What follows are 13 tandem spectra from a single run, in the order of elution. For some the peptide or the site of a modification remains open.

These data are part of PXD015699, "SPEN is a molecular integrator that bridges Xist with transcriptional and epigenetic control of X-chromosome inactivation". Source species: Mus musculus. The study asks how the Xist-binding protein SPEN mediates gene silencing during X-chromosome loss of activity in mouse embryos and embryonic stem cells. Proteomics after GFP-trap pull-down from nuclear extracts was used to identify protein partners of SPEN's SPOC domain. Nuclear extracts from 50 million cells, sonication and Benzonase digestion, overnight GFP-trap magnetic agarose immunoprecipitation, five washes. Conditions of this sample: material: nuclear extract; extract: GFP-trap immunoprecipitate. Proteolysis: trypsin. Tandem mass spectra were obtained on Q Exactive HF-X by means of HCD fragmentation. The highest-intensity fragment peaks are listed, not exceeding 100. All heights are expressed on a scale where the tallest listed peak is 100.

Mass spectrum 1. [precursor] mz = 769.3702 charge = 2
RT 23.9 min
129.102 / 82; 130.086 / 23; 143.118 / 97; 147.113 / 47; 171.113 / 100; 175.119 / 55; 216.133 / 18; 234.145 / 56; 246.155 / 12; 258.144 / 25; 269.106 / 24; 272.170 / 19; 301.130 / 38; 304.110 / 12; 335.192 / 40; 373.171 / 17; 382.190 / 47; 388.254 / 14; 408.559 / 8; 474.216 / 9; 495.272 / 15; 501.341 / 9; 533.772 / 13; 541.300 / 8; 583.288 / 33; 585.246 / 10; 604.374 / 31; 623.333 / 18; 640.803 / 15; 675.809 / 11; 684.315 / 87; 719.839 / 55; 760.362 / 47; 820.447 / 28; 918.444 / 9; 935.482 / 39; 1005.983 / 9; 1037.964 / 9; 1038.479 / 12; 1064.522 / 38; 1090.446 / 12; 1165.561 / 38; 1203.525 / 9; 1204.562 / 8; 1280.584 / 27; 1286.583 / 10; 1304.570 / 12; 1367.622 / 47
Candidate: VASDTEDTDRITSK - 99%
Bonds covered: 12 of 13
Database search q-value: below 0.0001
Neutral mass: 1536.726 Da
Peak labels: {"147.113": "y1", "234.145": "y2", "335.192": "y3", "604.374": "y5", "820.447": "y7", "935.482": "y8", "1064.522": "y9", "1165.561": "y10", "583.288": "y10^2", "1280.584": "y11", "640.803": "y11^2", "1367.622": "y12", "684.315": "y12^2", "719.839": "y13^2", "171.113": "b2", "258.144": "b3", "373.171": "b4", "474.216": "b5", "1090.446": "b10", "1203.525": "b11", "129.102": "y1-H2O", "130.086": "y1-NH3", "216.133": "y2-H2O", "918.444": "y8-NH3", "675.809": "y12-NH3^2", "585.246": "b6-H2O", "1286.583": "b12-H2O", "143.118": "a2", "760.362": "parent-H2O^2"}

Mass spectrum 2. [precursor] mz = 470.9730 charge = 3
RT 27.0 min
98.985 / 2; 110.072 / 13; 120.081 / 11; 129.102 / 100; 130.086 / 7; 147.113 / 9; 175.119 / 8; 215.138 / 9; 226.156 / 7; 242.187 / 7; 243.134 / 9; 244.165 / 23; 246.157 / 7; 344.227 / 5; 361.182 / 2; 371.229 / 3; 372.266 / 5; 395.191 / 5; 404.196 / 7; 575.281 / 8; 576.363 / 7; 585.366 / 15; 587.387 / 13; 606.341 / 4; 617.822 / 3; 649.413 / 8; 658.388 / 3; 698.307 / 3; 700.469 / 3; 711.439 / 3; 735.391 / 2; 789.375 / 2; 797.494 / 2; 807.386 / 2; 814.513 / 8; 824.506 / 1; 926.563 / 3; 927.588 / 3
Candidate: LKELINISKKPK - 99%
Bonds covered: 8 of 11
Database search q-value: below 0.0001
Neutral mass: 1409.897 Da
Peak labels: {"147.113": "y1", "244.165": "y2", "587.387": "y5", "700.469": "y6", "814.513": "y7", "585.366": "y10^2", "649.413": "y11^2", "242.187": "b2", "371.229": "b3", "711.439": "b6", "129.102": "y1-H2O", "130.086": "y1-NH3", "226.156": "y2-H2O", "797.494": "y7-NH3", "576.363": "y10-H2O^2", "344.227": "int. SKK"}

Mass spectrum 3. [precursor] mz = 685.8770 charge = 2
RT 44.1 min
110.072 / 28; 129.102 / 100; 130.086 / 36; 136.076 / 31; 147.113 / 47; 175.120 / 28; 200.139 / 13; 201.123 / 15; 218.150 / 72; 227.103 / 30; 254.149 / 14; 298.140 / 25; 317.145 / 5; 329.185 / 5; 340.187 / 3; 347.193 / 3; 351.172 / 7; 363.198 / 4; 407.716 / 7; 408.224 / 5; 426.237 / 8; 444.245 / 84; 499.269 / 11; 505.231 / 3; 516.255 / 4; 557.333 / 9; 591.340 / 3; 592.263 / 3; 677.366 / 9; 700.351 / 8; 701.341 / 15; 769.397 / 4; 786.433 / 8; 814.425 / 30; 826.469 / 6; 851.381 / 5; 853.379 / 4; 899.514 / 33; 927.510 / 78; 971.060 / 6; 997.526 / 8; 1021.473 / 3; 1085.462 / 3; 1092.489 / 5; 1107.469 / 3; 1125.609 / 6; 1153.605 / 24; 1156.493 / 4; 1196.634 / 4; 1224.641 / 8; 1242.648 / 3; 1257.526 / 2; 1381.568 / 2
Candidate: REMVQGLLPEAK - 99%
Bonds covered: 7 of 11
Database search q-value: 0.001
Neutral mass: 1369.739 Da
Peak labels: {"147.113": "y1", "218.150": "y2", "347.193": "y3", "444.245": "y4", "557.333": "y5", "516.255": "b4", "701.341": "b6", "351.172": "b6^2", "814.425": "b7", "407.716": "b7^2", "927.510": "b8", "1153.605": "b10", "1224.641": "b11", "129.102": "y1-H2O", "130.086": "y1-NH3", "200.139": "y2-H2O", "201.123": "y2-NH3", "329.185": "y3-H2O", "426.237": "y4-H2O", "1196.634": "y11-H2O", "786.433": "a7", "899.514": "a8", "1125.609": "a10", "677.366": "parent-NH3^2", "227.103": "int. PE", "298.140": "int. PEA", "340.187": "int. LPE"}

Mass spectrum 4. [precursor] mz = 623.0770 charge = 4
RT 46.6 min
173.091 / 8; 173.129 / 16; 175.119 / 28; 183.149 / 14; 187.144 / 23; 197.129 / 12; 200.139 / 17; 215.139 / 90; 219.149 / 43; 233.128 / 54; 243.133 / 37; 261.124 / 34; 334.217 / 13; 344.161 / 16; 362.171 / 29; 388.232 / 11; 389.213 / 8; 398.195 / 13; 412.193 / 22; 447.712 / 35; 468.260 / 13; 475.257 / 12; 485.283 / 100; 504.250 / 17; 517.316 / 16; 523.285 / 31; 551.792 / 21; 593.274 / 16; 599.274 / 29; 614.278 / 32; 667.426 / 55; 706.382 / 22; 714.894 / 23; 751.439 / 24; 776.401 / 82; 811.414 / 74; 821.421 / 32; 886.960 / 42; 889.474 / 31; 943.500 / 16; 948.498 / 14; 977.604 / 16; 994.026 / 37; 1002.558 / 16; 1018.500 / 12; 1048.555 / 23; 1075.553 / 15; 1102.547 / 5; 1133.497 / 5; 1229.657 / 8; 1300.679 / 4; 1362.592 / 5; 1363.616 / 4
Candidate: LEPYTLSEQQANLIKEDKGNAK - 90%
Bonds covered: 9 of 21
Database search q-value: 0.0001
Neutral mass: 2488.279 Da
Peak labels: {"389.213": "y4", "889.474": "y8", "1002.558": "y9", "714.894": "y13^2", "886.960": "y16^2", "943.500": "y17^2", "994.026": "y18^2", "1075.553": "y19^2", "243.133": "b2", "200.139": "y2-H2O", "706.382": "y13-NH3^2", "215.139": "a2", "344.161": "int. PYT-H2O", "362.171": "int. PYT", "475.257": "int. PYTL"}

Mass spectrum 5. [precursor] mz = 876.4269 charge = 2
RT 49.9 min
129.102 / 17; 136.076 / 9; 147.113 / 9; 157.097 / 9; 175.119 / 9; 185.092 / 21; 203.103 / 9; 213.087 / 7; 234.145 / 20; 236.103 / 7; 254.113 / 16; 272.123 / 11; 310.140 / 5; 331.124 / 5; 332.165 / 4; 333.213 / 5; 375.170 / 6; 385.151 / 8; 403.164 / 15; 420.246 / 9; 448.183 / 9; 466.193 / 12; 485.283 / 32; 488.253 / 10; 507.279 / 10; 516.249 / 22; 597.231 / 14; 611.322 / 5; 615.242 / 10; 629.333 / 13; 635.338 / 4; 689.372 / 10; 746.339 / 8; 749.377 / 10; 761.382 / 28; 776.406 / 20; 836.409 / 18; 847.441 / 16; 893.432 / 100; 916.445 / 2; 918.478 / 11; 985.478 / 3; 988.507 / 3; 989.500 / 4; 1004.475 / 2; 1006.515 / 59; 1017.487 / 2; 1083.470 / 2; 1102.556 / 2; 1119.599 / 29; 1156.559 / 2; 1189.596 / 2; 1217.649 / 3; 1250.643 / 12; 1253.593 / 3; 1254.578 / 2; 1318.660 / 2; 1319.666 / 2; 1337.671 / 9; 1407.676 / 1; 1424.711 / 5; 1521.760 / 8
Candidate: ETPSSMLLGSNQSSVSK - 99%
Bonds covered: 15 of 16
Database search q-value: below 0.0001
Neutral mass: 1750.839 Da
Peak labels: {"147.113": "y1", "234.145": "y2", "333.213": "y3", "420.246": "y4", "507.279": "y5", "635.338": "y6", "749.377": "y7", "836.409": "y8", "893.432": "y9", "1006.515": "y10", "1119.599": "y11", "1250.643": "y12", "1337.671": "y13", "1424.711": "y14", "1521.760": "y15", "761.382": "y15^2", "746.339": "b7", "916.445": "b9", "129.102": "y1-H2O", "988.507": "y10-H2O", "989.500": "y10-NH3", "1319.666": "y13-H2O", "1407.676": "y14-NH3", "213.087": "b2-H2O", "310.140": "b3-H2O", "615.242": "b6-H2O", "203.103": "a2", "157.097": "int. PS-CO", "185.092": "int. PS", "254.113": "int. PSS-H2O", "272.123": "int. PSS", "332.165": "int. SML", "403.164": "int. PSSM", "516.249": "int. PSSML", "629.333": "int. PSSMLL"}

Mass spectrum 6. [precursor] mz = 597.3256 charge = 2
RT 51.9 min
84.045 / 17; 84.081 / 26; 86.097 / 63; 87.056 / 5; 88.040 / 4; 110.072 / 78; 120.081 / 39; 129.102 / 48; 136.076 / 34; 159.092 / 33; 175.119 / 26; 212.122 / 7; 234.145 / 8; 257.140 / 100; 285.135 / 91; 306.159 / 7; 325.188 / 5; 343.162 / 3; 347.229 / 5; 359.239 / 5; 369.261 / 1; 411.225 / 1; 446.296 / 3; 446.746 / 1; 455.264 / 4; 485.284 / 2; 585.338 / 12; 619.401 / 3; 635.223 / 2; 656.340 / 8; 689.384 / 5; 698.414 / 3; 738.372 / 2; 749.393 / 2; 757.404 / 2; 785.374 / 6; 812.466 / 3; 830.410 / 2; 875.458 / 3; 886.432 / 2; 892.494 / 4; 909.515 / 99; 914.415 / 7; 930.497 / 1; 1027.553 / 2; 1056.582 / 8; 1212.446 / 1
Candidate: HFPNLPELAR - 99%
Bonds covered: 7 of 9
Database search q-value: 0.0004
Neutral mass: 1192.637 Da
Peak labels: {"175.119": "y1", "359.239": "y3", "585.338": "y5", "698.414": "y6", "812.466": "y7", "909.515": "y8", "455.264": "y8^2", "1056.582": "y9", "285.135": "b2", "892.494": "y8-NH3", "446.746": "y8-NH3^2", "930.497": "b8-H2O", "257.140": "a2", "325.188": "int. PNL", "411.225": "int. PELA", "84.045": "E-H2O immonium", "86.097": "L/I immonium", "87.056": "N immonium", "110.072": "H immonium", "120.081": "F immonium"}

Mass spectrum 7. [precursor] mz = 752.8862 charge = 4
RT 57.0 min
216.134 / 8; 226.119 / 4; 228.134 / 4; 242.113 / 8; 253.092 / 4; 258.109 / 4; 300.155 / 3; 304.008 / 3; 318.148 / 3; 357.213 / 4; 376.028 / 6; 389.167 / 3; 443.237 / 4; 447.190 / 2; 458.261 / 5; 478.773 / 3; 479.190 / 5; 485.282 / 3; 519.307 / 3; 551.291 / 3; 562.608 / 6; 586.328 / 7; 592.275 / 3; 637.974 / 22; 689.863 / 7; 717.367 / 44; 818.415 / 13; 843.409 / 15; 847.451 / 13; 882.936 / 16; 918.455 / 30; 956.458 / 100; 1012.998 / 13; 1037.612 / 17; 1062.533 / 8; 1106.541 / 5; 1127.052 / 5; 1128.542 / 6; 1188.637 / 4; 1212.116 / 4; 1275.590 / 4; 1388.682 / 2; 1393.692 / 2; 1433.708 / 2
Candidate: ISKEQGLEVLPEHDPIRDQSWYVNR - 90%
Bonds covered: 9 of 24
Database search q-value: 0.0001
Neutral mass: 3007.516 Da
Peak labels: {"551.291": "y4", "717.367": "y11^2", "843.409": "y13^2", "562.608": "y13^3", "956.458": "y15^2", "637.974": "y15^3", "1012.998": "y16^2", "1062.533": "y17^2", "1127.052": "y18^2", "1212.116": "y20^2", "458.261": "b4", "443.237": "b8^2", "216.134": "int. SK", "253.092": "int. HD", "258.109": "int. EQ", "300.155": "int. GLE", "479.190": "int. PEHD"}

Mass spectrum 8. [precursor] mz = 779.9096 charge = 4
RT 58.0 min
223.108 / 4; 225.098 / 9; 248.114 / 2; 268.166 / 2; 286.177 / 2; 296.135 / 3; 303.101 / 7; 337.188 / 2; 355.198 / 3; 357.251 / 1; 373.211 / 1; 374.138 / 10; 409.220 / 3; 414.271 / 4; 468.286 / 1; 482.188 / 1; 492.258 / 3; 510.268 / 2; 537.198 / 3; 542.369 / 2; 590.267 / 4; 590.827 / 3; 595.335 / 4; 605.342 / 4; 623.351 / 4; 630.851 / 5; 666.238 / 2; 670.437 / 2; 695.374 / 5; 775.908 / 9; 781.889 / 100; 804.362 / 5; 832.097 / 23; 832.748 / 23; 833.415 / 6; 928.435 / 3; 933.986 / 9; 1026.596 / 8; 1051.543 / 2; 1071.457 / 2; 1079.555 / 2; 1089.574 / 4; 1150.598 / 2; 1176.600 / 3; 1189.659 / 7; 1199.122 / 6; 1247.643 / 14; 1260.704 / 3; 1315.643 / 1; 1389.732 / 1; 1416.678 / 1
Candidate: HSALTIPPAAGPHPFASFHPGLNPLERER - 90%
Bonds covered: 10 of 28
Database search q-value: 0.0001
Neutral mass: 3115.609 Da
Peak labels: {"590.827": "y10^2", "933.986": "y16^2", "1079.555": "y19^2", "1150.598": "y21^2", "1199.122": "y22^2", "1247.643": "y23^2", "832.097": "y23^3", "225.098": "b2", "296.135": "b3", "409.220": "b4", "510.268": "b5", "623.351": "b6", "492.258": "b5-H2O", "605.342": "b6-H2O", "268.166": "int. PGL", "286.177": "int. ALT", "337.188": "int. PPAA", "373.211": "int. SALT"}

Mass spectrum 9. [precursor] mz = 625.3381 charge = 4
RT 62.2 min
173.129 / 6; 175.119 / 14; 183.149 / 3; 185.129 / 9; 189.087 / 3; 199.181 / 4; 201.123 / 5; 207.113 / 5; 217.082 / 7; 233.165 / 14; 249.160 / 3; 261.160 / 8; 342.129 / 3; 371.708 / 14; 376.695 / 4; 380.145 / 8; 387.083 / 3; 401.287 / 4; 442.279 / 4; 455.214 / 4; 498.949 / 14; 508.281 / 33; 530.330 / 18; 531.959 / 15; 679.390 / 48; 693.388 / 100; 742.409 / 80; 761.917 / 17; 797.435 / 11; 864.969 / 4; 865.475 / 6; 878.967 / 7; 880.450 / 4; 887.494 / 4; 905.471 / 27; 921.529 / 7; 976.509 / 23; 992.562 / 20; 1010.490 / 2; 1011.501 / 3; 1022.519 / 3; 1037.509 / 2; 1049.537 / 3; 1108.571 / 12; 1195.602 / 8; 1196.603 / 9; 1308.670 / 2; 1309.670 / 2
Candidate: YREFRVPLGPGLHAYPDELIR - 90%
Bonds covered: 8 of 20
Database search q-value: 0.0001
Neutral mass: 2497.323 Da
Peak labels: {"175.119": "y1", "401.287": "y3", "530.330": "y4", "742.409": "y6", "371.708": "y6^2", "905.471": "y7", "976.509": "y8", "376.695": "b5^2", "693.388": "b12^2", "761.917": "b13^2", "508.281": "b13^3", "797.435": "b14^2", "531.959": "b14^3", "878.967": "b15^2", "1049.537": "b18^2", "864.969": "y16-H2O^2", "865.475": "y16-NH3^2", "342.129": "int. PDE", "455.214": "int. PDEL"}

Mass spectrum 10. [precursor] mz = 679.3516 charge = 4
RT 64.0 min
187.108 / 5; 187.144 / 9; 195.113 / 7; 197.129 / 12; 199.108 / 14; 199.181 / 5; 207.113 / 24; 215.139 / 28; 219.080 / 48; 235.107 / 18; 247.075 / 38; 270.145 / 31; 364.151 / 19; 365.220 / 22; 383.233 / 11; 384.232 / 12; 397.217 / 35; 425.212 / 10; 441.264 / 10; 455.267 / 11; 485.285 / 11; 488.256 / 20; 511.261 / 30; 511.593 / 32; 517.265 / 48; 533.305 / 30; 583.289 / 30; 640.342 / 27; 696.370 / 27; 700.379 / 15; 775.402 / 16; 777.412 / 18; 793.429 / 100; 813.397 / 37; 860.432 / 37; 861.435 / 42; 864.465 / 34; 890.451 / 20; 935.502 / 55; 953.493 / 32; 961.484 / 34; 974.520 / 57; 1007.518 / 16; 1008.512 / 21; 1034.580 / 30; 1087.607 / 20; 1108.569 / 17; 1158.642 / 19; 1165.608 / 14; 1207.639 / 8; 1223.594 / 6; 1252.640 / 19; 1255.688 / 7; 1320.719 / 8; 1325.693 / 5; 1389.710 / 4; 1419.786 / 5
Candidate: KGAGKEQPLEMGVHSMVAAPLSMFAK - 90%
Bonds covered: 12 of 25
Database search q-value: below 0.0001
Neutral mass: 2713.377 Da
Peak labels: {"365.220": "y3", "583.289": "y5", "696.370": "y6", "793.429": "y7", "397.217": "y7^2", "864.465": "y8", "935.502": "y9", "1034.580": "y10", "1165.608": "y11", "1252.640": "y12", "1389.710": "y13", "1008.512": "y19^2", "455.267": "b9^2", "1325.693": "b13", "488.256": "b14^3", "775.402": "b15^2", "517.265": "b15^3", "890.451": "b17^2", "961.484": "b19^2", "511.261": "b10-NH3^2", "219.080": "int. SM"}

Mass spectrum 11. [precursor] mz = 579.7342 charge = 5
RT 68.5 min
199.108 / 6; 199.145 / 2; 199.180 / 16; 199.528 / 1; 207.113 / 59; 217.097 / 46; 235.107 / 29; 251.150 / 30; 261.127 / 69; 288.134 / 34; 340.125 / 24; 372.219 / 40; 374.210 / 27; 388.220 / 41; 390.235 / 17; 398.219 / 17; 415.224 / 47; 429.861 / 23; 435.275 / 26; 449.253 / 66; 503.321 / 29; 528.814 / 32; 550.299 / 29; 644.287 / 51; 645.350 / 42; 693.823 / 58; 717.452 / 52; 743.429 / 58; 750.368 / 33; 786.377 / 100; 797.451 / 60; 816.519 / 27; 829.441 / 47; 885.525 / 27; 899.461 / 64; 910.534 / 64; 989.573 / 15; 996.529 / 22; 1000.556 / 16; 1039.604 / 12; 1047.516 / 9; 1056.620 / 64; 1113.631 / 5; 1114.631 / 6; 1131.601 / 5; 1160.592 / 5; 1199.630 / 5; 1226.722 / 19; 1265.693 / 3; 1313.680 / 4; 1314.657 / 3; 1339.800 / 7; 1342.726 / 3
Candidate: FSALASQLVHAPPVHLGIPSLHSFIKK - 60%
Neutral mass: 2893.635 Da
Peak labels: {"1056.620": "y9", "528.814": "y9^2", "1226.722": "y11", "1339.800": "y12", "885.525": "y16^2", "989.573": "y18^2", "235.107": "b2", "217.097": "b2-H2O", "288.134": "b3-H2O", "207.113": "a2"}
Further peaks fit a co-eluting peptide: SHDPEEAIRHDVIVTIITAAK (4+, m/z 579.56): b3 340.125, y4 390.235, y5 503.321, y7 717.452, y8 816.519

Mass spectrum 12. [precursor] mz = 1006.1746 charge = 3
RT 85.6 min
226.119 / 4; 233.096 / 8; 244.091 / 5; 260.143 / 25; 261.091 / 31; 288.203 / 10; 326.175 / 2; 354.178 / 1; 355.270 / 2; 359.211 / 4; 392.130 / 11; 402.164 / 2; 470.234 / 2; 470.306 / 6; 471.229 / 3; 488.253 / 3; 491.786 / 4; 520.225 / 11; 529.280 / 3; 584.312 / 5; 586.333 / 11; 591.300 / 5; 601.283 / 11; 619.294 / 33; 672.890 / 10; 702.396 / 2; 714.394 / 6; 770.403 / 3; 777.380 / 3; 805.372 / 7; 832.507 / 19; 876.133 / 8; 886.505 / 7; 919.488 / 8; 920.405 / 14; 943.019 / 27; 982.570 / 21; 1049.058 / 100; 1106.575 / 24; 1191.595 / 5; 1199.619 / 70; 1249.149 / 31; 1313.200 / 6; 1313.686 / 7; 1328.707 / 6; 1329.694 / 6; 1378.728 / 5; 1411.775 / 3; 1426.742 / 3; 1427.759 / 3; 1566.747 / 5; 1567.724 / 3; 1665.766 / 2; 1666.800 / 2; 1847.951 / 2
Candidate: MEMKVWDPDNPLTDRQIDQFLVVAR - 90%
Bonds covered: 9 of 24
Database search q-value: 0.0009
Neutral mass: 3015.502 Da
Peak labels: {"832.507": "y7", "672.890": "y11^2", "943.019": "y16^2", "1049.058": "y18^2", "1106.575": "y19^2", "1199.619": "y20^2", "1249.149": "y21^2", "1313.200": "y22^2", "1378.728": "y23^2", "261.091": "b2", "392.130": "b3", "520.225": "b4", "619.294": "b5", "805.372": "b6", "920.405": "b7", "586.333": "y10-NH3^2", "601.283": "b5-H2O", "233.096": "a2", "591.300": "a5", "777.380": "a6", "244.091": "int. DQ", "260.143": "int. MK", "359.211": "int. MKV", "488.253": "int. EMKV", "529.280": "int. KVWD"}

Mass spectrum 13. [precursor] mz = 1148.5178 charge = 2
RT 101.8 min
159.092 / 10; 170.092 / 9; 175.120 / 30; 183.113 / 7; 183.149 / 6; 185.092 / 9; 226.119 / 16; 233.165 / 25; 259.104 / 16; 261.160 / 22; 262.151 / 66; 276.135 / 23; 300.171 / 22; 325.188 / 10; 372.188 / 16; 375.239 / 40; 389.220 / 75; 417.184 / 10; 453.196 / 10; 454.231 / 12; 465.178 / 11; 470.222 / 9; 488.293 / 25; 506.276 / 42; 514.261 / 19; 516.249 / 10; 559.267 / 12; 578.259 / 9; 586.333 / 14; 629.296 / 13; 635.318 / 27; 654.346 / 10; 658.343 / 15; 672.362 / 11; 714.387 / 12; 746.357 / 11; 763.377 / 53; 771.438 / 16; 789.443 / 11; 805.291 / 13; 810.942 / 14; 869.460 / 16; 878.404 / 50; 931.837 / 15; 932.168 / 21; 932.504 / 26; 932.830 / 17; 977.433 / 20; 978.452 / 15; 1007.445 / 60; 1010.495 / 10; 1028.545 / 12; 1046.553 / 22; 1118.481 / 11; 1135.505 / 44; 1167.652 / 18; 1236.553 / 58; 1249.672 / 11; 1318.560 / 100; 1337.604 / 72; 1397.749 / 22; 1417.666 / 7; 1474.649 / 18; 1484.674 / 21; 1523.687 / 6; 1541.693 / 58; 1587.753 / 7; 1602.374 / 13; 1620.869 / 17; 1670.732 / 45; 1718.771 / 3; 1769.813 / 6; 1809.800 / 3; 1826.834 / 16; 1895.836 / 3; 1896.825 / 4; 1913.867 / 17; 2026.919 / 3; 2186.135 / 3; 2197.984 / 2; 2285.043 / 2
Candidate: LWYDMLGVPEDGSGFDYGFK - 90%
Bonds covered: 8 of 19
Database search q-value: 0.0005
Neutral mass: 2295.021 Da
Peak labels: {"514.261": "y4", "629.296": "y5", "977.433": "y9", "1318.560": "y12", "1474.649": "y14", "1587.753": "y15", "1718.771": "y16", "300.171": "b2", "578.259": "b4", "159.092": "W immonium"}
Further peaks fit a co-eluting peptide: LFQVSTLDAALSGNLSGVEGFTTQEDQEMLSR (3+, m/z 1148.56): y1 175.120, b2 261.160, y2 262.151, b3 389.220, y4 506.276, y5 635.318, y6 763.377, y7 878.404, y8 1007.445, b10 1046.553, y9 1135.505, y10 1236.553, y11 1337.604, y12 1484.674, y13 1541.693, y14 1670.732, y15 1769.813, y16 1826.834, y17 1913.867, y21 2285.043